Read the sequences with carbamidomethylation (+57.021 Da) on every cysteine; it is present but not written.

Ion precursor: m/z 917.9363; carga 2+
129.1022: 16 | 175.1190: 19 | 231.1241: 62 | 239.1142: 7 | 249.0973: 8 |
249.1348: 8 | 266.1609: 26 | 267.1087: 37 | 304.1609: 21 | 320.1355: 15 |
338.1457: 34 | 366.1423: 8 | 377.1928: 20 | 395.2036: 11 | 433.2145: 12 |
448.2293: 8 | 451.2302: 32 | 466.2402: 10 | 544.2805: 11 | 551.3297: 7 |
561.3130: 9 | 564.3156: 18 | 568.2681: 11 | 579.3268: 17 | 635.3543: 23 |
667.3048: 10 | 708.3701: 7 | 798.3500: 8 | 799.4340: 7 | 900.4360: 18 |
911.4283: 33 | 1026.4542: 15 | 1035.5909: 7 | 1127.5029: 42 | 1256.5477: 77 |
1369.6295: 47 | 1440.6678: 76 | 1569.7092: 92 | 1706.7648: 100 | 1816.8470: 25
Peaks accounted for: y1 175.1190 | internal HE-28 239.1142 | internal HE-18 249.0973 | b2-17 249.1348 | b2 266.1609 | internal HE 267.1087 | y2 304.1609 | internal HEA-18 320.1355 | internal HEA 338.1457 | b3-18 377.1928 | b3 395.2036 | b4-18 448.2293 | internal HEAI 451.2302 | b4 466.2402 | a5 551.3297 | b5-18 561.3130 | b5 579.3268 | y5 667.3048 | b6 708.3701 | y6 798.3500 | y7 911.4283 | y8 1026.4542 | y9 1127.5029 | y10 1256.5477 | y11 1369.6295 | y12 1440.6678 | y13 1569.7092 | y14 1706.7648
Proposed sequence: KHEAIETDIMAYEER
P(correct): 99%
PTMs: none | Chemical formula: C78H123N21O28S | Mass error: +0.7 ppm | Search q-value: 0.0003 | Protein match: Spectrin beta chain (NEMVEDRAFT_v1g165235, A7S1C0) | Position in protein: 432-446 | Protein's organism: Nematostella vectensis | Residues whose order the peaks leave open: A11-E13

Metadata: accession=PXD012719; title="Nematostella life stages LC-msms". This sample is of Nematostella vectensis origin. Protease: trypsin. The experiment used Q Exactive as its mass spectrometer. The peak lists were processed by MaxQuant, which moves fragments of known charge to their 1+ m/z.